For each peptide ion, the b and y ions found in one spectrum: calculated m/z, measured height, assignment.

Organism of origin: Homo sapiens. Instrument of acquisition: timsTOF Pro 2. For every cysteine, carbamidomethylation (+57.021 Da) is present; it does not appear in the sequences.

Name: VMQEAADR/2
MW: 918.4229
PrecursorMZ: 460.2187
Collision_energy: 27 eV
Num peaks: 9
290.146 18 y(2)
359.175 13 b(3)
361.183 18 y(3)
432.220 23 y(4)
488.217 4 b(4)
559.254 9 b(5)
561.263 37 y(5)
689.321 100 y(6)
820.362 31 y(7)

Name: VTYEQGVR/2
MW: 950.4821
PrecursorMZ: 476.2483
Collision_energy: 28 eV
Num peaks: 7
331.209 7 y(3)
364.187 11 b(3)
459.267 31 y(4)
588.310 40 y(5)
678.309 10 b(6)
751.373 100 y(6)
852.421 35 y(7)

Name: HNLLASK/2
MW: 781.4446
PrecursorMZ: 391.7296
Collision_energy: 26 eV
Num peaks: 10
234.145 20 y(2)
252.109 58 b(2)
305.182 29 y(3)
365.193 76 b(3)
418.266 21 y(4)
478.277 48 b(4)
531.350 60 y(5)
549.314 100 b(5)
636.346 8 b(6)
645.393 87 y(6)

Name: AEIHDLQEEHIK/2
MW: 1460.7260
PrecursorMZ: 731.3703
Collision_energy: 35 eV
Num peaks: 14
397.256 88 y(3)
451.230 86 b(4)
526.298 67 y(4)
566.257 67 b(5)
655.341 32 y(5)
679.341 60 b(6)
783.400 60 y(6)
807.400 92 b(7)
896.484 29 y(7)
936.442 67 b(8)
1011.511 27 y(8)
1065.485 100 b(9)
1148.569 55 y(9)
1261.654 62 y(10)